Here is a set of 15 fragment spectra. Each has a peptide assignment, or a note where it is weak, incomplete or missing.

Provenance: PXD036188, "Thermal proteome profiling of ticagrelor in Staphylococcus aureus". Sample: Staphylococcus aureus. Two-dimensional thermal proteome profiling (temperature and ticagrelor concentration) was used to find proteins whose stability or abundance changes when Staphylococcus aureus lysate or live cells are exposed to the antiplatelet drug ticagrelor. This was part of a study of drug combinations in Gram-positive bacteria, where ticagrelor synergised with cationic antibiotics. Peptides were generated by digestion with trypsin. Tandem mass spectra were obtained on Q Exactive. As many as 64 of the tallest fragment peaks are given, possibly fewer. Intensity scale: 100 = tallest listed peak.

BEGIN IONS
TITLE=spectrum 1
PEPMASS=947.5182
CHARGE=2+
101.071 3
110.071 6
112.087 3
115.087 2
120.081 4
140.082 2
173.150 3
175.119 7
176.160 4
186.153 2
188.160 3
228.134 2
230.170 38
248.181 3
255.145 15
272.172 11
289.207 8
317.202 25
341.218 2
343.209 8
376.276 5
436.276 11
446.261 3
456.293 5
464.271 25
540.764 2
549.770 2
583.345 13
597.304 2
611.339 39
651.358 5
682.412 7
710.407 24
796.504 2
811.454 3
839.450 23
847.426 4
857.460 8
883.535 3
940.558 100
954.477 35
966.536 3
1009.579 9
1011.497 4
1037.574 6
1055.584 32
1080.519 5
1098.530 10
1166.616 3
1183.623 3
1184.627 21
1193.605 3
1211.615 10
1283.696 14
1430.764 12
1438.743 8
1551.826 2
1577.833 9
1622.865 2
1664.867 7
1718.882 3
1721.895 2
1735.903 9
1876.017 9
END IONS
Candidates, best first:
* [+229.1629]-SFFVEN[+0.9840]GSLVQIAPR - 0.99
Share of listed intensity explained: 86%
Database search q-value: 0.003
Annotated peaks:
immonium Q 101.071
immonium R-NH3 112.087
immonium F 120.081
y1 175.119
internal VQ 228.134
intact tag 230.170
y2-NH3 255.145
y2 272.172
a1 289.207
b1 317.202
internal LVQ 341.218
y3 343.209
a2 436.276
b2-H2O 446.261
y4 456.293
b2 464.271
a3 583.345
b3 611.339
a4 682.412
b4 710.407
y7 796.504
a5 811.454
b5 839.450
y8 883.535
y9 940.558
b6 954.477
b7 1011.497
y10-H2O 1037.574
y10 1055.584
b8-H2O 1080.519
b8 1098.530
y11-H2O 1166.616
a9 1183.623
y11 1184.627
b9-H2O 1193.605
b9 1211.615
y12 1283.696
y13 1430.764
b11 1438.743
b12 1551.826
y14 1577.833
b13 1622.865

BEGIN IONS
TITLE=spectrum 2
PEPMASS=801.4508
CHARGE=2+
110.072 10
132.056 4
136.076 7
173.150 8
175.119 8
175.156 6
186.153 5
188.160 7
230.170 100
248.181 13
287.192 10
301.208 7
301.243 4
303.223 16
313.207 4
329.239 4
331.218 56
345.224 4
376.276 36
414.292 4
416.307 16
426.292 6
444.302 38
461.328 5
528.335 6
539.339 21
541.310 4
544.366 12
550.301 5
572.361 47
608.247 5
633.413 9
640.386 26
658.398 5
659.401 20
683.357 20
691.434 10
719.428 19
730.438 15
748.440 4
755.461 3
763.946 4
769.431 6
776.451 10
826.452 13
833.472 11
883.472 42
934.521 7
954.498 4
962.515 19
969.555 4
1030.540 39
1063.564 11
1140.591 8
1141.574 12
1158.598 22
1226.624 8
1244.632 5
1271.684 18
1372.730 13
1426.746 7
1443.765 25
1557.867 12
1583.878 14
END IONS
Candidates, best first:
* [+229.1629]-TIQFGGETYK[+229.1629] - 0.99
Share of listed intensity explained: 69%
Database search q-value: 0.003
Annotated peaks:
immonium Y 136.076
intact tag 230.170
a1 303.223
b1 331.218
y1 376.276
a2 416.307
b2-H2O 426.292
b2 444.302
y2 539.339
a3 544.366
b3 572.361
y3 640.386
a4 691.434
b4 719.428
y4 769.431
b5 776.451
y5 826.452
b6 833.472
y6 883.472
a7 934.521
b7 962.515
y7 1030.540
b8 1063.564
y8-H2O 1140.591
y8-NH3 1141.574
y8 1158.598
b9 1226.624
y9 1271.684

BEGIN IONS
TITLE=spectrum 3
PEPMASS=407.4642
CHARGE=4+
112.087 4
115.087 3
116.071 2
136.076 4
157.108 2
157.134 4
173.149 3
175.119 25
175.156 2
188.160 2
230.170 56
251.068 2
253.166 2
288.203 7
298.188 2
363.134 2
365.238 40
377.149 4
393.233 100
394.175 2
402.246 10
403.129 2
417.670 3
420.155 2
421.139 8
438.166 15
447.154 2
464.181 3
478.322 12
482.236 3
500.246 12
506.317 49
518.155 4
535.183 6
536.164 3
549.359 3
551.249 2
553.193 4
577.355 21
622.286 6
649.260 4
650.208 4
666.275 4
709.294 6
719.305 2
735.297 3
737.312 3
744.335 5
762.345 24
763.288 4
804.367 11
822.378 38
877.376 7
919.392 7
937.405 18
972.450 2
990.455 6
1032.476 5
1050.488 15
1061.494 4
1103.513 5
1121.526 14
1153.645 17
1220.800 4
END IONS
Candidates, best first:
* [+229.1629]-YLALDLGPDNIR with a calcium ion in place of two protons (+37.947 Da); the site is not settled - 0.90
Annotated peaks:
immonium R-NH3 112.087
immonium Y 136.076
y1-H2O 157.108
y1 175.119
intact tag 230.170
y2 288.203
a1 365.238
b1 393.233
y3 402.246
internal LGPD[+37.9469] 421.139
a2 478.322
b2 506.317
a3 549.359
b3 577.355
y6 709.294
y7-H2O 804.367
y7 822.378
y8-H2O 919.392
y8 937.405
y9-H2O 1032.476
y9 1050.488
y10-H2O 1103.513
y10 1121.526

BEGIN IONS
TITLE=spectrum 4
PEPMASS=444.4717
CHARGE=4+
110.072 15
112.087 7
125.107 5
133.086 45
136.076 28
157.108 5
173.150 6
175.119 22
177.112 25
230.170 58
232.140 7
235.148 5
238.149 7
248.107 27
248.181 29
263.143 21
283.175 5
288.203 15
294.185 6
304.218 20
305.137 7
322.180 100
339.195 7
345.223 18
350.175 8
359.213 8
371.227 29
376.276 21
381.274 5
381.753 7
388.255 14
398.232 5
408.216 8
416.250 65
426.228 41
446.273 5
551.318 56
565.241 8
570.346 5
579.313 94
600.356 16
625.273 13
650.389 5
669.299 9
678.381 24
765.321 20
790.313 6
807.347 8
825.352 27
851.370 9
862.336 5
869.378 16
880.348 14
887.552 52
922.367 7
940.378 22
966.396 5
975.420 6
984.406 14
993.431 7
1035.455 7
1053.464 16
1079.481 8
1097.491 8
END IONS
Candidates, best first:
* [+229.1629]-WYVIDAEGQTLGR plus a calcium ion in place of two protons (+37.947 Da), site not determined - 0.90
Annotated peaks:
immonium R-NH3 112.087
immonium Y 136.076
y1-H2O 157.108
y1 175.119
intact tag 230.170
y2 232.140
y3 345.223
a1 388.255
b1 416.250
y4 446.273
a2 551.318
b2 579.313
a3 650.389
b3 678.381
y8-H2O 851.370
y8 869.378
y9-H2O 966.396
y9 984.406
y10-H2O 1079.481
y10 1097.491

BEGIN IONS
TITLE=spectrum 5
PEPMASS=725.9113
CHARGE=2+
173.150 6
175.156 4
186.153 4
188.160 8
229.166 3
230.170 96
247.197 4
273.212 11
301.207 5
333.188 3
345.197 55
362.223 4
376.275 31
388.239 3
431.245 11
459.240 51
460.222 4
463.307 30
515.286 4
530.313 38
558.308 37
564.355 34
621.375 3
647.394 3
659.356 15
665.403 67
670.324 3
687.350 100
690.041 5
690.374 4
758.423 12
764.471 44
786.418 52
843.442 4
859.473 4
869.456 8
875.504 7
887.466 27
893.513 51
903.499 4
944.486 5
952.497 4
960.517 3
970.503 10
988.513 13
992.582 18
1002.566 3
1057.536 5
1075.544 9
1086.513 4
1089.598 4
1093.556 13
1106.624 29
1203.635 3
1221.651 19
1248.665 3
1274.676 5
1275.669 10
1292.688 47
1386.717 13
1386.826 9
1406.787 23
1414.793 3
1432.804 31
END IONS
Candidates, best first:
* [+229.1629]-N[+0.9840]NVEVTTSK[+229.1629] - 0.99
Share of listed intensity explained: 76%
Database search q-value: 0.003
Annotated peaks:
intact tag 230.170
b1 345.197
y1 376.275
a2 431.245
b2 459.240
y2 463.307
a3 530.313
b3 558.308
y3 564.355
y4-H2O 647.394
a4 659.356
y4 665.403
b4-NH3 670.324
b4 687.350
a5 758.423
y5 764.471
b5 786.418
a6 859.473
b6-H2O 869.456
y6-H2O 875.504
b6 887.466
y6 893.513
a7 960.517
b7-H2O 970.503
b7 988.513
y7 992.582
b8-H2O 1057.536
b8 1075.544
y8-NH3 1089.598
y8 1106.624

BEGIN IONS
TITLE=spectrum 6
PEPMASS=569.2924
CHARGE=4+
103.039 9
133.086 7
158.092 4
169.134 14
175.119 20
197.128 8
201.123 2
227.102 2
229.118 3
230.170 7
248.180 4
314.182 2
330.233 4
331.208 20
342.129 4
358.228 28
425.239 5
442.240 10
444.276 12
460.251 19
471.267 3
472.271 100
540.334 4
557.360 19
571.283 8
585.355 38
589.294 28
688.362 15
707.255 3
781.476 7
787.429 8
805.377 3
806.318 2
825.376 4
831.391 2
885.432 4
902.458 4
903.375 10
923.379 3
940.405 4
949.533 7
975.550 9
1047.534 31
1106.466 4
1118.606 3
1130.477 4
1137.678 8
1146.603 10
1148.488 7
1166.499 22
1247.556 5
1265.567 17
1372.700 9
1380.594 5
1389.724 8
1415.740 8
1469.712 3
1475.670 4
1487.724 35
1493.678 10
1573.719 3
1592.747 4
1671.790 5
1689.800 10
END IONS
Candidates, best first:
* [+229.1629]-QNLPVLDVPEDVVEEGVR, carrying a calcium ion in place of two protons (+37.947 Da) at an undetermined site - 0.90
Annotated peaks:
y1-NH3 158.092
internal PV-CO 169.134
y1 175.119
internal PV 197.128
internal LD-CO 201.123
internal LD 229.118
intact tag 230.170
y3-NH3 314.182
a1 330.233
y3 331.208
b1 358.228
internal PVLD 425.239
y4-H2O 442.240
a2 444.276
y4 460.251
b2 472.271
a3 557.360
y5-H2O 571.283
b3 585.355
y5 589.294
y6 688.362
internal PE[+37.9469]DVVE 707.255
b5 781.476
y7 787.429
y8-NH3 885.432
y8 902.458
y10-H2O 1148.488
y10 1166.499
y11-H2O 1247.556
y11 1265.567
b10 1372.700
y12 1380.594
b11-H2O 1469.712
y13-H2O 1475.670
b11 1487.724
y13 1493.678
y14 1592.747
y15-H2O 1671.790
y15 1689.800

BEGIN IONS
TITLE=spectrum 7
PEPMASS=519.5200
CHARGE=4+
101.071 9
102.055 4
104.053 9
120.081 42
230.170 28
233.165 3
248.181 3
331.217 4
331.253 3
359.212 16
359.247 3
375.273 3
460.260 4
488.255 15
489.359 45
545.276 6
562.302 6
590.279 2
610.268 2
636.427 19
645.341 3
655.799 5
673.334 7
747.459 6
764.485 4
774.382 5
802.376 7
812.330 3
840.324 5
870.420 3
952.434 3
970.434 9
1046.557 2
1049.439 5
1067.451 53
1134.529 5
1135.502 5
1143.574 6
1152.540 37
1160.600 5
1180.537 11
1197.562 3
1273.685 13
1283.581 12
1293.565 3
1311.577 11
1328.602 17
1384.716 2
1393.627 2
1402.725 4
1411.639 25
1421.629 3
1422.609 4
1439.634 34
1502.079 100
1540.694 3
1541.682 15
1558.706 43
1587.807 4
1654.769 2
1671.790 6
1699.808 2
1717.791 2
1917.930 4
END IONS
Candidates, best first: no confident match

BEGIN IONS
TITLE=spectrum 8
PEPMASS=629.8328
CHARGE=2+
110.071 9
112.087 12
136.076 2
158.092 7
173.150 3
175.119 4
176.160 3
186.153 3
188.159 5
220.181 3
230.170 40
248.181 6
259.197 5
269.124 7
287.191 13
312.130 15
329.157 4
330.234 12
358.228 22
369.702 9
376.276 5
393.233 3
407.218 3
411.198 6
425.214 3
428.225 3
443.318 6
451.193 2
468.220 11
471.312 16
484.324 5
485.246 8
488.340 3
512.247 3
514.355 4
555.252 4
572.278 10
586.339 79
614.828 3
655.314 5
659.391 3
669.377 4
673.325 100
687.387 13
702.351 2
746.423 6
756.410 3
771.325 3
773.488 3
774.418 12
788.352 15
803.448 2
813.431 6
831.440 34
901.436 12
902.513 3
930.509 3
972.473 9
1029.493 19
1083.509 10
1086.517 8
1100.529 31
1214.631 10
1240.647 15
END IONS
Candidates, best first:
* [+229.1629]-GALDTSGVD[-18.0106]GR - 0.90
Share of listed intensity explained: 74%
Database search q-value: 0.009
Annotated peaks:
immonium R-NH3 112.087
y1-NH3 158.092
y1 175.119
intact tag 230.170
a1 259.197
b1 287.191
y3-NH3 312.130
y3 329.157
a2 330.234
b2 358.228
y4-NH3 411.198
y4 428.225
a3 443.318
y5-NH3 468.220
b3 471.312
y5 485.246
y6-NH3 555.252
y6 572.278
b4 586.339
y7-H2O 655.314
a5 659.391
b5-H2O 669.377
y7 673.325
b5 687.387
a6 746.423
b6-H2O 756.410
y8-NH3 771.325
b6 774.418
y8 788.352
a7 803.448
b7-H2O 813.431
b7 831.440
y9 901.436
a8 902.513
b8 930.509
y10 972.473

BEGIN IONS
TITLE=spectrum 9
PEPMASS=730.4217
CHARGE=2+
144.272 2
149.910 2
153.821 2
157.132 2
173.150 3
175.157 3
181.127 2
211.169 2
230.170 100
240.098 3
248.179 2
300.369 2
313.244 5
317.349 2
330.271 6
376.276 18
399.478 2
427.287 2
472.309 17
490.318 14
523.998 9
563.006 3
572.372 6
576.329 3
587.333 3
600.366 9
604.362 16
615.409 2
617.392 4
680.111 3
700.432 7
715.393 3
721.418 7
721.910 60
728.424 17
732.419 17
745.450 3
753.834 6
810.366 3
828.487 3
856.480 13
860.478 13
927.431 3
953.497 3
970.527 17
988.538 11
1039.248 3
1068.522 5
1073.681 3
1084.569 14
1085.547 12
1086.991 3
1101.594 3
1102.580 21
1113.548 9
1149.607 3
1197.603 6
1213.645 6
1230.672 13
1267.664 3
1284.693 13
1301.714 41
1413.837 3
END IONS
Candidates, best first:
* K[+229.1629]NQQQNNK[+229.1629] - 0.65
* [+229.1629]-KNQQQNNK[+229.1629] - 0.30
Annotated peaks for the first candidate:
intact tag 230.170
a1 330.271
y1 376.276
b2 472.309
y2 490.318
a3 572.372
y3-NH3 587.333
b3 600.366
y3 604.362
a4 700.432
y4-NH3 715.393
prec-H2O++ 721.418
prec-NH3++ 721.910
b4 728.424
y4 732.419
a5 828.487
b5 856.480
y5 860.478
b6-NH3 953.497
b6 970.527
y6 988.538
b7 1084.569
y7-NH3 1085.547
y7 1102.580

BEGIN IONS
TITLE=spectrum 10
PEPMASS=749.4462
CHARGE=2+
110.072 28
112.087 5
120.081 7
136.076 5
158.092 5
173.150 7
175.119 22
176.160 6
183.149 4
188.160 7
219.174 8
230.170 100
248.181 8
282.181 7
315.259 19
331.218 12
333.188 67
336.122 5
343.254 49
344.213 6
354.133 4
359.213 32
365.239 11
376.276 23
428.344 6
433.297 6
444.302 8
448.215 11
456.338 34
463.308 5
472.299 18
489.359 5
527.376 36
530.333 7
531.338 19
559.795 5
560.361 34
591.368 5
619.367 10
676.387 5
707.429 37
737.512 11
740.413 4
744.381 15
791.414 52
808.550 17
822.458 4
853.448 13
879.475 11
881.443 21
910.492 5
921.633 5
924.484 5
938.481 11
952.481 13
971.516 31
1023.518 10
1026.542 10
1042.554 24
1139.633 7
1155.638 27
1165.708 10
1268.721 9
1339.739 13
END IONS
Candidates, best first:
* [+229.1629]-LIAPIAIEDGTR - 0.99
Share of listed intensity explained: 47%
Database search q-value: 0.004
Annotated peaks:
immonium R-NH3 112.087
y1-NH3 158.092
y1 175.119
intact tag 230.170
internal IAP 282.181
a1 315.259
y3 333.188
b1 343.254
a2 428.344
y4 448.215
b2 456.338
b3 527.376
b5 737.512
b6 808.550
b7 921.633
y9 971.516
y10 1042.554
y11 1155.638
b9 1165.708

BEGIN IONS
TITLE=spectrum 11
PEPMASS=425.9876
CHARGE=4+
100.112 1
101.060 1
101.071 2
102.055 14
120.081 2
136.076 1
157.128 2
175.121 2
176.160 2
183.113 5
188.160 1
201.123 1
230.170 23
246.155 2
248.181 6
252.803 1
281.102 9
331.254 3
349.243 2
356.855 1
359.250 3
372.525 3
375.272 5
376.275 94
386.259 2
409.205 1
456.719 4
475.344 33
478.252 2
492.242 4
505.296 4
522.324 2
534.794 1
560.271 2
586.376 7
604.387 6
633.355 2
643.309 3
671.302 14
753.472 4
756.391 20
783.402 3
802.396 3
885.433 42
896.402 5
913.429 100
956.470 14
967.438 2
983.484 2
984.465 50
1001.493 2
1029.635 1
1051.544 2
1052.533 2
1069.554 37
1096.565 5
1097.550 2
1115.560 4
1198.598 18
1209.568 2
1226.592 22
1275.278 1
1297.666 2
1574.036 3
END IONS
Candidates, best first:
* [+229.1629]-FQQIEAIEVK[+229.1629] + a calcium ion in place of two protons (+37.947 Da) (site open) - 0.90
Annotated peaks:
immonium Q 101.071
immonium E 102.055
immonium F 120.081
intact tag 230.170
a1 349.243
y1-NH3 359.250
y1 376.275
y2 475.344
y6++ 478.252
b2 505.296
y7++ 534.794
y3-H2O 586.376
y3 604.387
b3 633.355
a5 885.433
b5-NH3 896.402
b5 913.429
a6 956.470
b6-NH3 967.438
b6 984.465
a7 1069.554
b7 1097.550
a8 1198.598
b8-NH3 1209.568
b8 1226.592

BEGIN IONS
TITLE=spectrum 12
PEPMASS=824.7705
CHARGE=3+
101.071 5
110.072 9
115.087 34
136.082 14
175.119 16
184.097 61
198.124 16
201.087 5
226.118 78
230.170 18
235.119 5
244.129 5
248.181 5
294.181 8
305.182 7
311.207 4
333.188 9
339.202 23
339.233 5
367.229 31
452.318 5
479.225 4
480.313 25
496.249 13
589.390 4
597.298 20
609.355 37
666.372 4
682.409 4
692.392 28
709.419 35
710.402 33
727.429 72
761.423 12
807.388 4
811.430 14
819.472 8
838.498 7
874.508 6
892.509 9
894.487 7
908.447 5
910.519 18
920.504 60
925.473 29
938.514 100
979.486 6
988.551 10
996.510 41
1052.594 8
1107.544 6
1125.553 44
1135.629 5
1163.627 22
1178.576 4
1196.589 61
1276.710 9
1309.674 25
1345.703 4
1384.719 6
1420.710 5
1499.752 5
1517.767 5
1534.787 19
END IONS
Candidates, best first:
* [+229.1629]-HIETK[+100.0160]PQLAEANTLTYGTR - 0.90
Share of listed intensity explained: 72%
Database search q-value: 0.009
Annotated peaks:
immonium Q 101.071
immonium H 110.072
y1 175.119
internal PQ-CO 198.124
internal AE 201.087
internal PQ 226.118
intact tag 230.170
b3++ 305.182
y3 333.188
internal PQL 339.202
a1 339.233
b1 367.229
a2 452.318
y4-NH3 479.225
b2 480.313
y4 496.249
y5 597.298
b3 609.355
a4 682.409
b4-H2O 692.392
b4 710.402
y7 811.430
y8-NH3 908.447
a5 910.519
b5-H2O 920.504
y8 925.473
b5 938.514
y9-NH3 979.486
y9 996.510
y10-H2O 1107.544
y10 1125.553
a7 1135.629
b7 1163.627
y11-H2O 1178.576
y11 1196.589
b8 1276.710
y12 1309.674
y13-NH3 1420.710
y14-NH3 1517.767
y14 1534.787

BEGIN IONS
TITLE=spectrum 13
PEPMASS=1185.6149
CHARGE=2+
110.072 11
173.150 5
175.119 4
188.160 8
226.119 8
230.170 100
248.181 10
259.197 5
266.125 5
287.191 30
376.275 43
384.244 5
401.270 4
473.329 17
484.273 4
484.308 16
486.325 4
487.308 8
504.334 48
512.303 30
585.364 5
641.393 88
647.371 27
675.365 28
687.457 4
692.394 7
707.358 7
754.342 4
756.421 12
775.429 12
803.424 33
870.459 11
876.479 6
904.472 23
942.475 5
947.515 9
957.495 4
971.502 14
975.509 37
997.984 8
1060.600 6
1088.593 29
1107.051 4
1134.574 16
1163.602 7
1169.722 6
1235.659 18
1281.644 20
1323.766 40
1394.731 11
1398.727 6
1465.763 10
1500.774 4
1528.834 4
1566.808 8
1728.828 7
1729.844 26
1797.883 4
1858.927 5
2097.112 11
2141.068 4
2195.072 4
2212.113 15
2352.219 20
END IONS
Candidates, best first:
* [+229.1629]-GPQYQTAIFYTNDHQK[+229.1629] isolated at M+1 - 0.99
Share of listed intensity explained: 78%
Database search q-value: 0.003
Annotated peaks:
immonium H 110.072
internal PQ 226.119
intact tag 230.170
a1 259.197
internal HQ 266.125
b1 287.191
y1 376.275
b2 384.244
a3 484.308
y2-H2O 486.325
y2-NH3 487.308
y2 504.334
b3 512.303
y3 641.393
a4 647.371
b4 675.365
y4 756.421
a5 775.429
b5 803.424
y5 870.459
a6 876.479
b6 904.472
a7 947.515
b7-H2O 957.495
y6 971.502
b7 975.509
a8 1060.600
b8 1088.593
y7 1134.574
b9 1235.659
y8 1281.644
y9 1394.731
b10 1398.727
y10 1465.763
y11 1566.808
b13 1728.828
b13 isotope 1729.844

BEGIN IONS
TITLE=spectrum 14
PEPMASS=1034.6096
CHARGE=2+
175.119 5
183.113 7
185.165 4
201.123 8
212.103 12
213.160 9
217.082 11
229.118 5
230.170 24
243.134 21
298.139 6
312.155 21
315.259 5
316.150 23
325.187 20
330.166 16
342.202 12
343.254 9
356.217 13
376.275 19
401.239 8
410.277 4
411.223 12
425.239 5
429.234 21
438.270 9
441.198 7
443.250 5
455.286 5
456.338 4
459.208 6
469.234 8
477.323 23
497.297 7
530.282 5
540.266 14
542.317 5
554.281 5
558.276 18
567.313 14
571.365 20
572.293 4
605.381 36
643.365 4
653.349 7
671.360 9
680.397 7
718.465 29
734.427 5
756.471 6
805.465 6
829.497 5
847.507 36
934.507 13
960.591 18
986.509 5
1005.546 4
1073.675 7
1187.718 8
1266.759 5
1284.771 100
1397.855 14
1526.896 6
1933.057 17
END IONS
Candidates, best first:
* ISEVLELPNLIEIQTK[+229.1629] - 0.99
Share of listed intensity explained: 77%
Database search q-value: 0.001
Annotated peaks:
b2-H2O 183.113
internal VL-CO 185.165
b2 201.123
internal PN 212.103
internal VL 213.160
internal SE 217.082
internal EV 229.118
intact tag 230.170
internal LE 243.134
internal SEV-H2O 298.139
b3-H2O 312.155
internal SEV 316.150
internal LPN 325.187
b3 330.166
internal EVL 342.202
internal LEL 356.217
y1 376.275
a4 401.239
b4-H2O 411.223
b4 429.234
internal LPNL 438.270
internal VLEL 455.286
y2 477.323
b5 542.317
internal PNLIE 567.313
y3 605.381
a6 643.365
b6-H2O 653.349
b6 671.360
internal PNLIEI 680.397
y4 718.465
y5-H2O 829.497
y5 847.507
y6 960.591
y7 1073.675
y8 1187.718
y9-H2O 1266.759
y9 1284.771
y10 1397.855
y11 1526.896

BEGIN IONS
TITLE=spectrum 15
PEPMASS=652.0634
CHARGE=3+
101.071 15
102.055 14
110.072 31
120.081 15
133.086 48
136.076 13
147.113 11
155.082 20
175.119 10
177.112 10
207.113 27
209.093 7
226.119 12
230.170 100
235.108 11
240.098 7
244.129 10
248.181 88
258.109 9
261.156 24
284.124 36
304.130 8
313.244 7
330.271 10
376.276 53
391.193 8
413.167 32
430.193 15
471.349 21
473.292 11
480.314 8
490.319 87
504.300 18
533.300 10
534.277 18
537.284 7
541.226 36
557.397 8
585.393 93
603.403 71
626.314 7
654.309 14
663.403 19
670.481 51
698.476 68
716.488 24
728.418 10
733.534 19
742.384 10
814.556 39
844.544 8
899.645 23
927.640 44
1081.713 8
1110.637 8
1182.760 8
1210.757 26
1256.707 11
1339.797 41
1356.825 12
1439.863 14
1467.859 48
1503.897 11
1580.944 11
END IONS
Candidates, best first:
* K[+229.1629]LNIPGEEQLINK[+229.1629] - 0.95
Share of listed intensity explained: 49%
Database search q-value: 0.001
Annotated peaks:
immonium Q 101.071
immonium E 102.055
intact tag 230.170
internal PGE 284.124
a1 330.271
y1 376.276
internal PGEE 413.167
b2 471.349
y2-NH3 473.292
y2 490.319
internal PGEEQ 541.226
a3 557.397
b3 585.393
y3 603.403
internal PGEEQL 654.309
a4 670.481
b4 698.476
y4 716.488
y5 844.544
b8 1110.637
y9 1256.707